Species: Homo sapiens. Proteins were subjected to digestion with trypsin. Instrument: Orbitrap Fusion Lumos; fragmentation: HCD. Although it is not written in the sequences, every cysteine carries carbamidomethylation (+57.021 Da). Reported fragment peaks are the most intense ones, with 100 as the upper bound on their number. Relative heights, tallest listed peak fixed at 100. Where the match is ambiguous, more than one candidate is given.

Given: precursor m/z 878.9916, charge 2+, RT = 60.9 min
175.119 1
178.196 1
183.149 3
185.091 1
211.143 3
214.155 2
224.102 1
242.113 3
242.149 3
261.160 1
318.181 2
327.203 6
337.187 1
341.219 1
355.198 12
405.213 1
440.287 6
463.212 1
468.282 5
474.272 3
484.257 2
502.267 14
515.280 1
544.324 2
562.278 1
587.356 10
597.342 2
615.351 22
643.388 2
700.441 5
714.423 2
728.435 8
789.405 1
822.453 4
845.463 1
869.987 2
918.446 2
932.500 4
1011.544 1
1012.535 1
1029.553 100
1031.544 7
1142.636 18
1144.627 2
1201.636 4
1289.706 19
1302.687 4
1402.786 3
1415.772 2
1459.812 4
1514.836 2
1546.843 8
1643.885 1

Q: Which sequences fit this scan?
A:
1. IPSGLFIPSMAVGAIAGR	very strong

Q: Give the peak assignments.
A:
175.119	y1
183.149	a2
185.091	int PS
211.143	b2
224.102	int PSG-H2O
242.113	int PSG
242.149	int GAI
261.160	int LF
318.181	int GLF
327.203	a4
337.187	b4-H2O
341.219	int VGAI
355.198	b4
405.213	int SGLF
440.287	a5
468.282	b5
502.267	int PSGLF
515.280	y11^2+
544.324	y6
587.356	a6
597.342	b6-H2O
615.351	b6
643.388	y7
700.441	a7
714.423	y8
728.435	b7
822.453	y17^2+
845.463	y9
869.987	precursor-H2O^2+
932.500	y10
1011.544	y11-H2O
1012.535	y11-NH3
1029.553	y11
1142.636	y12
1289.706	y13
1402.786	y14
1459.812	y15
1546.843	y16
1643.885	y17

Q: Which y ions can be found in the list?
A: y1, y6, y7, y8, y9, y10, y11, y12, y13, y14, y15, y16 and y17.

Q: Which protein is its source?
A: H(+)/Cl(-) exchange transporter 4 (CLCN4, P51793), residues 464 to 481 (other genes whose proteins hold it: 1).

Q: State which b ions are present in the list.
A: b2, b4, b5, b6 and b7.

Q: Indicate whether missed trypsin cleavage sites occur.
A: Missed cleavages: none.